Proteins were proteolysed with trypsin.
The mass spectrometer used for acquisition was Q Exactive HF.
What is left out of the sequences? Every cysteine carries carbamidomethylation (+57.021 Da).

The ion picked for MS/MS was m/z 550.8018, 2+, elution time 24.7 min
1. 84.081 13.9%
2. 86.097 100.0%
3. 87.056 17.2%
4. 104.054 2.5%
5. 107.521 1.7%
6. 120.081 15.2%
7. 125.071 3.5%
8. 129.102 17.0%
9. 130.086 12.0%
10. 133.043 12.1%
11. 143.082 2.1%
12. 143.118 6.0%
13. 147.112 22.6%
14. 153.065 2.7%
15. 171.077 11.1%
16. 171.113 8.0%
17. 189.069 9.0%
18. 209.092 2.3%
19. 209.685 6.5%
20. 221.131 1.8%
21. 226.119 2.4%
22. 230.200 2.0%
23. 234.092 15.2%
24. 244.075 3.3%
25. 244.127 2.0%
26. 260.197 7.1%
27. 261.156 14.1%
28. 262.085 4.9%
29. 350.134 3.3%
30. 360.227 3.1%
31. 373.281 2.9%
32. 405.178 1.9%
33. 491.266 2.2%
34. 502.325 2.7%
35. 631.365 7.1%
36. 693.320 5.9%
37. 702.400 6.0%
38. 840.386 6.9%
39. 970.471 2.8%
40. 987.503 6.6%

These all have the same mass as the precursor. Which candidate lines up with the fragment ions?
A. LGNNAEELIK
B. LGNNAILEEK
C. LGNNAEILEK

A fits best.

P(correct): 0.99
Peaks accounted for: 147.112 = y1 | 260.197 = y2 | 373.281 = y3 | 502.325 = y4 | 631.365 = y5 | 702.400 = y6 | 987.503 = y9 | 171.113 = b2 | 129.102 = y1-H2O | 130.086 = y1-NH3 | 970.471 = y9-NH3 | 143.118 = a2 | 84.081 = Imm-K-NH3 | 86.097 = Imm-L/I | 87.056 = Imm-N
Likely co-fragmented peptide: CTFSDMVNK (2+), giving 261.156 = y2 | 262.085 = b2 | 360.227 = y3 | 491.266 = y4 | 693.320 = y6 | 840.386 = y7